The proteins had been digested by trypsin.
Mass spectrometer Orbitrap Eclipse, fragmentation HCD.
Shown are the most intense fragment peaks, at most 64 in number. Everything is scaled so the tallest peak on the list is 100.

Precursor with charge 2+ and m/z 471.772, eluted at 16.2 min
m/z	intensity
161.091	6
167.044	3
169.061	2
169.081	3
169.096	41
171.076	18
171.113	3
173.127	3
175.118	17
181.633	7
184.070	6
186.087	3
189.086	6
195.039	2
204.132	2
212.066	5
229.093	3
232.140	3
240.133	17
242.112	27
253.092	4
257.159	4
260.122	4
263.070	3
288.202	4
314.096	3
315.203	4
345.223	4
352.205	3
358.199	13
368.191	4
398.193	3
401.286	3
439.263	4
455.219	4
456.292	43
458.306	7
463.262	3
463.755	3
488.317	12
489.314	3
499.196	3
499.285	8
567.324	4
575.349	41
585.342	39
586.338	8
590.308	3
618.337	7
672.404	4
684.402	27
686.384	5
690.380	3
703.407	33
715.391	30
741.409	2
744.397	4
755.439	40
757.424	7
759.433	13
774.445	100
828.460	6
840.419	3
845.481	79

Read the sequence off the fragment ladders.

With m/z 471.772 and charge 2+, the precursor has a neutral mass of 941.529 Da.

y ladder (C-terminus first), start = water + proton (19.018):
y1 175.118: +156.100 = R
y2 288.202: +113.084 = L/I
y3 401.286: +113.084 = L/I
y4 488.317: +87.031 = S
y5 575.349: +87.032 = S
y6 703.407: +128.058 = Q
y7 774.445: +71.038 = A
y8 845.481: +71.036 = A
Spacing between the final y ion and MH+: 97.06 = P

The b series goes from the N-terminus, and its starting value is a proton (1.007):
b2 169.096: +168.089 = possibly A + P
b3 240.133: +71.037 = A
b4 368.191: +128.058 = Q
b5 455.219: +87.028 = S

matched_peptide = PAAQSSLLR; calculated_mass = 941.529 Da. The masses do not tell L from I, so that choice is not read from the ladders.

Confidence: 0.99
What each peak is:
m/z 774.445: y7
m/z 845.481: y8
m/z 169.096: b2
m/z 575.349: y5
m/z 703.407: y6
m/z 240.133: b3
m/z 175.118: y1
m/z 488.317: y4
m/z 757.424: y7-NH3
m/z 828.460: y8-NH3
m/z 686.384: y6-NH3
m/z 288.202: y2
m/z 455.219: b5
m/z 368.191: b4
m/z 401.286: y3
m/z 463.262: precursor-NH3(2+)
m/z 352.205: y6(2+)